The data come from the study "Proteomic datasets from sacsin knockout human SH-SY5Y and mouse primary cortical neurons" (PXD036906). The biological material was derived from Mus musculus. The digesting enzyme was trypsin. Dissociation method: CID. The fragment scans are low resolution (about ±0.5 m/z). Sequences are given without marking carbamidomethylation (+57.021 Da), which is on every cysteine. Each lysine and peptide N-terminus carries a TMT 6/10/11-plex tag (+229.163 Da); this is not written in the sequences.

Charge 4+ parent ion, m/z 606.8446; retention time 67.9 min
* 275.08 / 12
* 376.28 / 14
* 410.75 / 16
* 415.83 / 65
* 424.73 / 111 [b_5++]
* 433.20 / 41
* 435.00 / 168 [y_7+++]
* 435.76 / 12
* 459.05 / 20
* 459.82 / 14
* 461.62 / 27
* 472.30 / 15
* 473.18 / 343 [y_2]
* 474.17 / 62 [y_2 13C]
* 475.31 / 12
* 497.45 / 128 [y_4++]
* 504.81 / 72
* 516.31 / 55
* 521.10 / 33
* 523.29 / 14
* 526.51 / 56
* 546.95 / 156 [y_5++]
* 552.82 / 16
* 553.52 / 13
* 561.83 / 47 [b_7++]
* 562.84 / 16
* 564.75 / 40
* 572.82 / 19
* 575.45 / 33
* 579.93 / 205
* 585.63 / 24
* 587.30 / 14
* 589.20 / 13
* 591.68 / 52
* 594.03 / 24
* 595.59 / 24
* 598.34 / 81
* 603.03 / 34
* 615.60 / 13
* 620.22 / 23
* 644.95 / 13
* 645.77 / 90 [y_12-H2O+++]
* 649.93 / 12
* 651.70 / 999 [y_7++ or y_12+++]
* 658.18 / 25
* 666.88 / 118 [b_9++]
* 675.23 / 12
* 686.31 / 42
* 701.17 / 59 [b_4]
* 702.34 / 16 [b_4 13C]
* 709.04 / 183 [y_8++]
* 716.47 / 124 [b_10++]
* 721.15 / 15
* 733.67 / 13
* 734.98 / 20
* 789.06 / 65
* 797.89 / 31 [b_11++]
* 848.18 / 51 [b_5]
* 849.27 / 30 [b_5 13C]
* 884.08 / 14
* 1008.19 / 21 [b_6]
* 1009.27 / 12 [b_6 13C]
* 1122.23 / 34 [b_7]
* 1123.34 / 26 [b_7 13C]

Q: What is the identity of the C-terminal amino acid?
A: Lysine, K.

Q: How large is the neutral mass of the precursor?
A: The value is 2423.349 Da, the product of (m/z − 1.00728) and 4.

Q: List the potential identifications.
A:
#1 ELDNFCNPIVYKPK, very strong, 99%

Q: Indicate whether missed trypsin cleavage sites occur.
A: Count: 0.

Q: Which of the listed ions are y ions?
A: y2, y4, y5, y7 and y8.

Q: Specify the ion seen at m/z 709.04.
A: The ion y_8++ gives the peak at m/z 709.04; it corresponds to the last 8 residues (NPIVYKPK), charge 2+.